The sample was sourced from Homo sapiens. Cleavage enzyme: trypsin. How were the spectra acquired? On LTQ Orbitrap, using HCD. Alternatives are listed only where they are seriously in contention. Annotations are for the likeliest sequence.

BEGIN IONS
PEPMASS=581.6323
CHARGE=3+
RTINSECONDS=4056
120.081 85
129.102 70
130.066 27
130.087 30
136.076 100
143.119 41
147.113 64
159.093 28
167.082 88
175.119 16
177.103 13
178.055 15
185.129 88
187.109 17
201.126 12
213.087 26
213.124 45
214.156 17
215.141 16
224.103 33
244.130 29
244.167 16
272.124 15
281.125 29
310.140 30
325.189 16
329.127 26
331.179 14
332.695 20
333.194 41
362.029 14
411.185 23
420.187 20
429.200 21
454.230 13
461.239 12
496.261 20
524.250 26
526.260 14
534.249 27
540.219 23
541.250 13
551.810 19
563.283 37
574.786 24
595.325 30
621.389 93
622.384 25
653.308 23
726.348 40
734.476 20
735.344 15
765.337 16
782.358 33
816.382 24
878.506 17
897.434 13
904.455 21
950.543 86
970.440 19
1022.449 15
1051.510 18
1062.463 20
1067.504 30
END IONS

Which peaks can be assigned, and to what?
Y immonium 136.076
F immonium 120.081
y1-18 129.102
y1 147.113
y2 333.194
y5 726.348
y4 563.283
y1-17 130.087
internal PPD 310.140
b5 595.325
W immonium 159.093
y9^2 574.786
b8 904.455
y8 1051.510
y8^2 526.260

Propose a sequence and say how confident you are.
* VKGFYPPDIYTEWK, 0.99

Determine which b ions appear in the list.
b5 and b8.

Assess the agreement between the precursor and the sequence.
The computed m/z is 581.6311; the error is therefore +2.0 ppm.